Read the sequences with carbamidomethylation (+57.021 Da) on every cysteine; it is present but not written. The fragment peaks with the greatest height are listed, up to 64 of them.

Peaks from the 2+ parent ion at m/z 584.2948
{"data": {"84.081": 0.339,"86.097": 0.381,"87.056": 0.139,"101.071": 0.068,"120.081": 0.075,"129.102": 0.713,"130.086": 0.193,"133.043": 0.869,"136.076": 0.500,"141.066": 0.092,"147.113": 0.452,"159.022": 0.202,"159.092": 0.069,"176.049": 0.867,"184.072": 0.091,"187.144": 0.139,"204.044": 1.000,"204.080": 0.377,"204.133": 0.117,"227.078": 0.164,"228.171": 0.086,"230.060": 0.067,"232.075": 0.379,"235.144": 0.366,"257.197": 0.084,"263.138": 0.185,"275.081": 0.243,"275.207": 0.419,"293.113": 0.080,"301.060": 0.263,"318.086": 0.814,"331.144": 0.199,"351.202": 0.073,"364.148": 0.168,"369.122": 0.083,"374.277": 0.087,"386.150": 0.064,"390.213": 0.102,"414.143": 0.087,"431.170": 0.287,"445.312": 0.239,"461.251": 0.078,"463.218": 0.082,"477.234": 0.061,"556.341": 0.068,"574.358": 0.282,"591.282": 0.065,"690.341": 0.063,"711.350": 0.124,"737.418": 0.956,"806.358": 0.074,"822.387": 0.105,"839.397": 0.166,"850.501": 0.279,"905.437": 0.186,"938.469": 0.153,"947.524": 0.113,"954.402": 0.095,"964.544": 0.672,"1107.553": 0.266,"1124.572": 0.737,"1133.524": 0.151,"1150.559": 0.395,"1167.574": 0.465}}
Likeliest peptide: (+43.01)-CNLYEAVKK - 0.90
Elemental formula: C50H82N14O16S
Monoisotopic mass: 1166.5754 Da
Precursor error: -0.3 ppm
Share of listed intensity explained: 66%
Bond coverage: 8 of 8
Source protein: Uncharacterized protein (NEMVEDRAFT_v1g245153, A7SGM0)
Observed mass: 1166.575 Da
Order taken from the database: none
Matched peaks:
| m/z | ion |
|---|---|
| 204.04 | b1 |
| 737.42 | y6 |
| 133.04 | imm(C(cam)) |
| 176.05 | a1 |
| 318.09 | b2 |
| 129.10 | y1-H2O |
| 964.54 | y8 |
| 136.08 | imm(Y) |
| 1167.57 | prec |
| 147.11 | y1 |
| 275.21 | y2 |
| 86.10 | imm(L/I) |
| 84.08 | imm(K-NH3) |
| 431.17 | b3 |
| 574.36 | y5 |
| 850.50 | y7 |
| 301.06 | b2-NH3 |
| 445.31 | y4 |
| 130.09 | y1-NH3 |
| 364.15 | YEA internal |
| 87.06 | imm(N) |
| 947.52 | y8-NH3 |
| 374.28 | y3 |
| 414.14 | b3-NH3 |
| 228.17 | VK internal |
| 257.20 | y2-H2O |
| 463.22 | YEAV internal |
| 293.11 | YE internal |
| 556.34 | y5-H2O |
| 477.23 | LYEA internal |

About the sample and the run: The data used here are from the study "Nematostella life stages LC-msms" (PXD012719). The biological source of the sample is Nematostella vectensis. The digest was prepared with trypsin. Measured on Q Exactive. Where isotope peaks gave a fragment's charge, it was converted to its singly charged m/z.